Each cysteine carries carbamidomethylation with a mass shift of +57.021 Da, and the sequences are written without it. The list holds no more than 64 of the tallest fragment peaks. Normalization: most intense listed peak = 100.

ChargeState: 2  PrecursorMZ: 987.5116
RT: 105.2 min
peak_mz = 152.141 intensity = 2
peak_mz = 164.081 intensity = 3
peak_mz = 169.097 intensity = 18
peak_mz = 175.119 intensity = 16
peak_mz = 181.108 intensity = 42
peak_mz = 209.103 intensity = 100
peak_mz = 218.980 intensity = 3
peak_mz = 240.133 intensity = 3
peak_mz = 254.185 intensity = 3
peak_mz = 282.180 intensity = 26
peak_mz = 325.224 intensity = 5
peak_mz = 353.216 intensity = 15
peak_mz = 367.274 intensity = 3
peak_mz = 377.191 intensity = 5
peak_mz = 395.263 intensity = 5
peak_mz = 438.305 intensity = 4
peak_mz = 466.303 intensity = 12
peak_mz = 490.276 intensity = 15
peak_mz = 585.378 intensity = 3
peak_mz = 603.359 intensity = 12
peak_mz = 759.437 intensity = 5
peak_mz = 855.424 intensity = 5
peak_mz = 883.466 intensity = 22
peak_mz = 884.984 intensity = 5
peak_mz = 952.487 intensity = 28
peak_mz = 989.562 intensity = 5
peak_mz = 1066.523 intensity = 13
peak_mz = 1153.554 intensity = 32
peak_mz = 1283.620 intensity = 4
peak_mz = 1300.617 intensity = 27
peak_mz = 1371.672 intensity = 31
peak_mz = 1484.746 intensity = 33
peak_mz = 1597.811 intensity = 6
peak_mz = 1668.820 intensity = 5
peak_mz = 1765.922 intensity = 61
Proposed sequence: HAPAILAFSNPSTNSYKR
Conf.: 99%
Modifications: none | Chemical formula: C88H136N26O26 | Calculated mass: 1973.0119 Da | Matched intensity: 91% | Bond coverage: 10 of 17 | Measured neutral mass: 1973.009 Da | Order taken from the database: H1-A2, P3-A4, S12-K17
Peak identities: int AP (169.097); y1 (175.119); a2 (181.108); b2 (209.103); int APA (240.133); int PAI (282.180); int APAI (353.216); b4 (377.191); int PAIL (395.263); int PAILA (466.303); b5 (490.276); b6 (603.359); y7 (855.424); y16^2 (883.466); y8 (952.487); y9 (1066.523); y10 (1153.554); y11 (1300.617); y12 (1371.672); y13 (1484.746); y14 (1597.811); y16 (1765.922)

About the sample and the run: Sample details: organism: Trichodesmium; material: colonies of mixed morphology; setting: open ocean surface, subtropical Atlantic; extract: SDS protein extract, tryptic digest. The protease here was trypsin. Acquisition was done on Q Exactive HF.